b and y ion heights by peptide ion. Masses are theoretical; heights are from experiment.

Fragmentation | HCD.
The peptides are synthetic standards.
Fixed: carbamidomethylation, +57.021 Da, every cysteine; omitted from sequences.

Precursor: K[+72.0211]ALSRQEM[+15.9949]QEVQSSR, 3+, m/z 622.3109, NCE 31
175.119	21	y1
239.124	5	y4^2+
262.151	9	y2
272.160	67	b2
314.692	2	b5^2+
349.183	18	y3
353.180	1	y6^2+
378.722	7	b6^2+
385.245	38	b3
443.243	22	b7^2+
472.277	3	b4
490.727	1	y8^2+
516.761	14	b8^2+
576.310	52	y5
580.790	7	b9^2+
628.378	4	b5
645.311	8	b10^2+
694.846	1	b11^2+
697.328	1	y11^2+
705.353	35	y6
740.844	52	y12^2+
756.436	6	b6
797.386	100	y13^2+
832.905	54	y14^2+
833.411	80	y7
885.479	16	b7
980.447	1	y8
1032.514	7	b8
1109.489	1	y9
1160.573	1	b9
1289.615	1	b10
1388.684	1	b11

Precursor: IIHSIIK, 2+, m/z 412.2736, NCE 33
147.113	11	y1
227.175	10	b2
260.197	12	y2
299.190	2	y5^2+
364.234	5	b3
451.266	46	b4
564.350	8	b5
597.372	100	y5
710.456	20	y6

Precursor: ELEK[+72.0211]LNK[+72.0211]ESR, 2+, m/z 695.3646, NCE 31
175.119	16	y1
243.134	16	b2
262.151	33	y2
353.180	7	y5^2+
372.177	4	b3
391.194	22	y3
409.722	2	y6^2+
509.780	15	y7^2+
572.293	7	b4
574.301	5	y8^2+
591.310	31	y4
685.377	1	b5
705.353	100	y5
799.420	1	b6
818.437	89	y6
1018.553	36	y7
1147.595	25	y8
1260.679	2	y9

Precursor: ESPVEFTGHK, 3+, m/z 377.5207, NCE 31
147.113	100	y1
171.100	1	y3^2+
217.082	1	b2
284.172	1	y2
314.135	1	b3
341.193	2	y3
359.680	1	y6^2+
409.214	1	y7^2+
413.203	1	b4
442.241	3	y4
457.740	5	y8^2+
542.246	1	b5
589.309	2	y5
718.352	6	y6
817.420	1	y7

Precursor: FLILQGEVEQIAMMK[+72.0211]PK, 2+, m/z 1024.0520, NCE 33
147.113	13	y1
244.166	27	y2
261.160	100	b2
374.244	36	b3
444.282	19	y3
575.322	9	y4
706.363	9	y5
777.400	17	y6
890.484	5	y7
1018.542	5	y8
1147.585	11	y9
1246.653	9	y10
1375.696	4	y11
1432.717	9	y12
1560.776	5	y13

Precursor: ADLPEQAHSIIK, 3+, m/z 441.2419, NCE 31
147.113	36	y1
187.071	25	b2
187.144	3	y3^2+
260.197	15	y2
299.190	1	y5^2+
300.155	5	b3
373.281	1	y3
398.737	3	y7^2+
431.706	2	b8^2+
460.313	10	y4
463.259	9	y8^2+
511.785	100	y9^2+
568.327	16	y10^2+
597.372	7	y5
625.841	3	y11^2+
668.409	7	y6
796.468	14	y7
925.510	9	y8
1022.563	6	y9

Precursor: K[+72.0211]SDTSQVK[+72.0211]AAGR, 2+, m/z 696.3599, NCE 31
175.119	52	y1
232.140	57	y2
288.155	73	b2
303.178	60	y3
360.164	1	b6^2+
374.215	100	y4
401.233	1	y7^2+
403.182	54	b3
495.272	6	y9^2+
504.230	24	b4
574.331	100	y5
596.302	14	y11^2+
609.304	2	b11^2+
673.399	36	y6
719.321	12	b6
801.458	23	y7
818.389	12	b7
888.490	51	y8
989.537	12	y9
1104.564	30	y10
1191.596	24	y11

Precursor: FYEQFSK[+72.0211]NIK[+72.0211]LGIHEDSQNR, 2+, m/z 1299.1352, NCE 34
175.119	26	y1
289.162	10	y2
311.139	23	b2
417.220	15	y3
440.182	18	b3
504.252	70	y4
568.240	17	b4
619.279	27	y5
684.847	4	y11^2+
715.309	8	b5
748.322	28	y6
798.410	3	y13^2+
885.381	68	y7
941.984	4	y15^2+
998.465	14	y8
1055.486	100	y9
1079.548	5	y17^2+
1116.500	5	b8
1168.571	75	y10
1229.584	11	b9
1368.687	68	y11
1481.771	26	y12
1595.814	38	y13
1795.930	8	y14
1882.962	18	y15

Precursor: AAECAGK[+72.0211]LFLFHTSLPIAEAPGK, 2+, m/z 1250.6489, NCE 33
147.113	15	y1
204.134	27	y2
301.187	100	y3
372.224	35	y4
782.441	21	y8
982.557	9	y10
1220.663	14	y12
1417.693	11	b12

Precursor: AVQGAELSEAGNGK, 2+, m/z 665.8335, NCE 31
147.113	96	y1
171.113	90	b2
204.134	100	y2
299.171	48	b3
318.177	23	y3
356.193	39	b4
375.199	64	y4
427.230	56	b5
446.236	49	y5
556.273	18	b6
575.278	32	y6
580.781	13	y12^2+
630.315	15	y13^2+
756.389	3	b8
775.394	28	y8
904.437	23	y9
975.474	27	y10
1032.496	16	y11
1160.554	4	y12

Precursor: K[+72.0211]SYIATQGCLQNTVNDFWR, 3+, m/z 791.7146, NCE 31
175.119	75	y1
288.155	37	b2
361.198	34	y2
418.706	18	y6^2+
451.219	100	b3
461.237	20	b8^2+
508.267	49	y3
526.251	12	y8^2+
564.303	39	b4
623.294	17	y4
635.340	41	b5
646.823	12	y10^2+
736.388	11	b6
737.337	96	y5
836.405	94	y6
921.468	8	b8
937.453	50	y7
1006.973	4	b17^2+
1051.496	59	y8
1179.554	73	y9
1292.638	4	y10
1509.690	3	y12

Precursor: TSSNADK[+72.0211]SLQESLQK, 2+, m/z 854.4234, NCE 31
147.113	40	y1
189.087	50	b2
275.171	37	y2
276.119	10	b3
388.255	24	y3
390.162	12	b4
461.199	33	b5
475.287	62	y4
552.762	1	b10^2+
566.814	1	y9^2+
576.226	17	b6
604.330	45	y5
617.283	3	b11^2+
624.328	2	y10^2+
659.846	2	y11^2+
716.868	1	y12^2+
732.389	46	y6
760.384	2	y13^2+
776.342	12	b7
803.900	1	y14^2+
845.473	56	y7
863.374	6	b8
932.505	100	y8
976.458	4	b9
1104.517	1	b10
1132.621	38	y9
1233.559	2	b11
1247.648	62	y10
1318.685	25	y11
1320.591	1	b12
1432.728	8	y12
1519.760	7	y13

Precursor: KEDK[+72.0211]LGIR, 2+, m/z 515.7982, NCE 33
175.119	54	y1
258.145	17	b2
288.203	8	y2
345.224	18	y3
372.200	5	b6^2+
373.172	7	b3
458.309	45	y4
658.425	32	y5
743.393	3	b6
773.452	64	y6
856.477	3	b7
902.494	100	y7